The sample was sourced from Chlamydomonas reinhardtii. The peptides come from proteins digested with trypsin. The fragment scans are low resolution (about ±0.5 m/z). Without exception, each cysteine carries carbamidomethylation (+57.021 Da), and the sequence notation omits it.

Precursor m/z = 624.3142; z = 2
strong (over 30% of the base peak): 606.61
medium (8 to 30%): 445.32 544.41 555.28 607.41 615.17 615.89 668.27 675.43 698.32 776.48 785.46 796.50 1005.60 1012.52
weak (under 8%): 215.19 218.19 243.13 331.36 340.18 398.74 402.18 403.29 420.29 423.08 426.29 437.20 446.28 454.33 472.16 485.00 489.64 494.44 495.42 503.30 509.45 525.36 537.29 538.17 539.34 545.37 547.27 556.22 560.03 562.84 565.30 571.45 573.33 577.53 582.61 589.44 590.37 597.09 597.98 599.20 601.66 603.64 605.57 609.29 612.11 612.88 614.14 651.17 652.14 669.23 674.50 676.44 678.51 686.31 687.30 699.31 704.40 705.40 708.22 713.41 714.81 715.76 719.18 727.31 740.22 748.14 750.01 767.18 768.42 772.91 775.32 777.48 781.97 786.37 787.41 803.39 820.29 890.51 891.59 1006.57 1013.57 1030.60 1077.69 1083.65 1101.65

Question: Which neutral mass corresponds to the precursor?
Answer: With 1.00728 as the proton mass, (m/z − 1.00728) × 2 = 1246.614 Da.

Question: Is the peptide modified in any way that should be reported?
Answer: No modifications to list.

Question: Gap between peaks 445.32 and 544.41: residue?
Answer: The observed gap, 99.09, agrees with the residue mass of valine (V), 99.07.

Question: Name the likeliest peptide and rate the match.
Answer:
#1 ELDNTMVNIAK (very high, 99%)

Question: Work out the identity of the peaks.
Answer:
* 445.32 = y4
* 675.43 = y6
* 615.17 = p-H2O²⁺
* 544.41 = y5
* 555.28 = b5-H2O
* 785.46 = b7-H2O
* 1005.60 = y9
* 1012.52 = b9-H2O
* 776.48 = y7
* 676.44 = y6+i
* 686.31 = b6-H2O
* 218.19 = y2
* 890.51 = y8
* 446.28 = y4+i
* 1006.57 = y9+i
* 777.48 = y7+i
* 573.33 = b5
* 331.36 = y3
* 503.30 = y9²⁺
* 1030.60 = b9
* 704.40 = b6
* 891.59 = y8+i

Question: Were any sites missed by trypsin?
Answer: The peptide contains none.

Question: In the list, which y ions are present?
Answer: y2, y3, y4, y5, y6, y7, y8 and y9.